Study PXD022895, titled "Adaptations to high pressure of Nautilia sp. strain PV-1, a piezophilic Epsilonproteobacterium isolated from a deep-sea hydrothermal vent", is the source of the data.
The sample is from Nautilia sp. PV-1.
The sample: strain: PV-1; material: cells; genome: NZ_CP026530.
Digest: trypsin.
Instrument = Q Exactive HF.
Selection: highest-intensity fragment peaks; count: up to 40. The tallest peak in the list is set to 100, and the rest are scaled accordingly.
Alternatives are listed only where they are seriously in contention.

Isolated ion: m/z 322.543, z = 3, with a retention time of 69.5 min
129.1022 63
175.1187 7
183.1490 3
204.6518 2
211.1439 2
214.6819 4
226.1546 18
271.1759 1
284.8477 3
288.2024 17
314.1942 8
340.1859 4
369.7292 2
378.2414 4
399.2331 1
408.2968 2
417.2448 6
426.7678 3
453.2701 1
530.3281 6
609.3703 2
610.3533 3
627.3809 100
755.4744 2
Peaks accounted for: 175.1187 y(1) +R, 288.2024 y(2) +I, 417.2448 y(3) +E, 530.3281 y(4) +L, 627.3809 y(5) +P, 314.1942 y(5)^2+, 755.4744 y(6) +K, 378.2414 y(6)^2+, 426.7678 y(7)^2+ +P, 284.8477 y(7)^3+, 211.1439 b(2) +LP, 271.1759 y(2)-NH3, 399.2331 y(3)-H2O, 609.3703 y(5)-H2O, 610.3533 y(5)-NH3, 369.7292 y(6)-NH3^2+, 183.1490 a(2), 226.1546 PK internal, 340.1859 PLE internal, 453.2701 PLEI internal
Top candidate: LPKPLEIR 99%
Mods: none
Formula: C45H80N12O11
Backbone bonds with an ion: 7 of 7
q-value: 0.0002
Source protein: Membrane protein insertase YidC (yidC, B9L9D7)
Residues the ladder does not order: none